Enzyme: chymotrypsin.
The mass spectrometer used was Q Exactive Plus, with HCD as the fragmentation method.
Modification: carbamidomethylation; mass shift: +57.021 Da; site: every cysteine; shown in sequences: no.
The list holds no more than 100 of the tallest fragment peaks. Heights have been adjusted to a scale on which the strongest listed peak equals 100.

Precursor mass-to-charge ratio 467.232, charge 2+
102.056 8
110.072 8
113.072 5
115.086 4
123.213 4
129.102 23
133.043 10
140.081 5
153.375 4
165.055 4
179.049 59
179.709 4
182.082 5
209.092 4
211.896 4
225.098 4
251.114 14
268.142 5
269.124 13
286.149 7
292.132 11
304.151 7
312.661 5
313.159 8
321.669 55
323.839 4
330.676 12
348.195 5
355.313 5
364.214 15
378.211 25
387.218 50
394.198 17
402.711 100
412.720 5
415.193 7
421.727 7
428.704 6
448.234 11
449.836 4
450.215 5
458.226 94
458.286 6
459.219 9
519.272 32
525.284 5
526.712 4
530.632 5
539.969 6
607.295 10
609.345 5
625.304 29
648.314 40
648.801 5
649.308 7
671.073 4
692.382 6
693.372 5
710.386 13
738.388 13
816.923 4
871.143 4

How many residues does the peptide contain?
The peptide is 7 residues long.

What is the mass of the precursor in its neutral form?
It is 932.449 Da, since (m/z − 1.00728) × 2 gives that value.

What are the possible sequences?
* EREARIC | 0.99

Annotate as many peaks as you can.
179.049 y1 +C; 292.132 y2 +I; 448.234 y3 +R; 519.272 y4 +A; 648.314 y5 +E; 402.711 y6²⁺ +R; 286.149 b2 +ER; 415.193 b3 +E; 321.669 b5²⁺ +AR; 378.211 b6²⁺ +I; 394.198 y6-NH3²⁺; 268.142 b2-H2O; 269.124 b2-NH3; 625.304 b5-NH3; 312.661 b5-H2O²⁺; 313.159 b5-NH3²⁺; 738.388 b6-NH3; 102.056 a1; 458.226 precursor-H2O²⁺; 133.043 Imm-C(cam)

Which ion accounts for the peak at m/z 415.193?
m/z 415.193 is identified as b3, representing the first 3 residues (ERE), charge 1+.

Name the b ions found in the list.
b2, b3, b5 and b6.

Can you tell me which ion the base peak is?
Assignment for m/z 402.711: y6²⁺, i.e. the last 6 residues (REARIC), charge 2+.

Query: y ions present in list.
y1, y2, y3, y4, y5 and y6.